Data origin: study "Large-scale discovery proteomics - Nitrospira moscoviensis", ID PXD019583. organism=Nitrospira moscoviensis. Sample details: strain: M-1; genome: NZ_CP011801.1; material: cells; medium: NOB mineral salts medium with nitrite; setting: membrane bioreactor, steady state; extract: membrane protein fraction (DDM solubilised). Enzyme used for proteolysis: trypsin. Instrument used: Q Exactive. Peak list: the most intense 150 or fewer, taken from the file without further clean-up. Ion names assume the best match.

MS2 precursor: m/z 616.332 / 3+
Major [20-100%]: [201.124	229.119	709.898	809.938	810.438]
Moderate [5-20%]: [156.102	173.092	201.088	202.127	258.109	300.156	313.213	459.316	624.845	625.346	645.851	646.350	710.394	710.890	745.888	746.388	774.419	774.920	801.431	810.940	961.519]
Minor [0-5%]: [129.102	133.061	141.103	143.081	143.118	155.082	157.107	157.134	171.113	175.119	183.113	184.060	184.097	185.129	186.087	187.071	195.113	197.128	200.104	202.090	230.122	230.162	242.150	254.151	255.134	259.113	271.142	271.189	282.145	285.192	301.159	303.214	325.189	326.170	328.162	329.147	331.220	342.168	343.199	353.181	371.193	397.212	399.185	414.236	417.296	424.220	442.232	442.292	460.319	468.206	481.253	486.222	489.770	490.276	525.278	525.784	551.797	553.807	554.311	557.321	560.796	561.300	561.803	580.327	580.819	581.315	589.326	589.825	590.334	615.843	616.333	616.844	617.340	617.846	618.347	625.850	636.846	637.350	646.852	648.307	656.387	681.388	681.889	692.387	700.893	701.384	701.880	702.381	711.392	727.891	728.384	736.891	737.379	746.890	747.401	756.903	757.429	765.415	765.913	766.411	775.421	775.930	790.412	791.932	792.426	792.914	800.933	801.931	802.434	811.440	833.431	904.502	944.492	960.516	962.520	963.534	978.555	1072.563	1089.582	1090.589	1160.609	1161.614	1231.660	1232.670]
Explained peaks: y2 (303.214); y3 (459.316); y3 2+ (230.162); y8 (978.555); y9 2+ (553.807); y10 2+ (589.326); y11 2+ (624.845); y12 2+ (681.388); y13 2+ (709.898); y14 2+ (774.419); y15 2+ (809.938); b2 (229.119); b3 (300.156); b5 (486.222); y1-H2O (129.102); y3-NH3 (442.292); y4-NH3 (557.321); y5-NH3 (656.387); y6-NH3 (757.429); y7-NH3 (904.502); y8-NH3 (961.519); y9-NH3 (1089.582); y10-NH3 (1160.609); y10-H2O 2+ (580.327); y10-NH3 2+ (580.819); y11-NH3 (1231.660); y13-H2O 2+ (700.893); y13-NH3 2+ (701.384); y14-H2O 2+ (765.415); y15-H2O 2+ (800.933); y15-NH3 2+ (801.431); b3-H2O (282.145); b5-H2O (468.206); a2 (201.124); parent 3+ (616.333); int(AA) (143.081); int(GL-CO) (143.118); int(IA-CO) (157.134); int(GL) (171.113); int(AE-CO) (173.092); int(IA) (185.129); int(QG) (186.087); int(EG) (187.071); int(AQ) (200.104); int(AE) (201.088); int(GLA) (242.150); int(AEG) (258.109); int(AAQ) (271.142); int(AAQG) (328.162); int(IAEG) (371.193); int(AE) isotope (202.090); a2 isotope (202.127); b2 isotope (230.122); int(AEG) isotope (259.113); b3 isotope (301.159); y3 isotope (460.319); y9 2+ isotope (554.311); y10-NH3 2+ isotope (581.315); y10 2+ isotope (589.825); y11 2+ isotope (625.346); y11 2+ 2nd isotope (625.850); y12 2+ isotope (681.889); y13-NH3 2+ isotope (701.880); y13-NH3 2+ 2nd isotope (702.381); y13 2+ isotope (710.394); y13 2+ 2nd isotope (710.890); y13 2+ 3rd isotope (711.392); y14-H2O 2+ isotope (765.913); y14-H2O 2+ 2nd isotope (766.411); y14 2+ isotope (774.920); y14 2+ 2nd isotope (775.421); y15-NH3 2+ isotope (801.931); y15-NH3 2+ 2nd isotope (802.434); y15 2+ isotope (810.438); y15 2+ 2nd isotope (810.940); y15 2+ 3rd isotope (811.440); y8-NH3 isotope (962.520); y9-NH3 isotope (1090.589); y10-NH3 isotope (1161.614); y11-NH3 isotope (1232.670)
Putative peptide: DIAEGLAAQGFTVDRRK - confident
PTMs: none; Molecular formula: C79H131N25O26; Calculated monoisotopic mass: 1845.9697 Da; Matched intensity: 77%; Bond coverage: 10 of 16; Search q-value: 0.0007; From protein: Large ribosomal subunit protein bL9 (rplI, A0A0K2G6G8); Species: Nitrospira moscoviensis; Precursor neutral mass: 1845.974 Da; Stretches of unproven order: D1-I2, G10-D14, R16-K17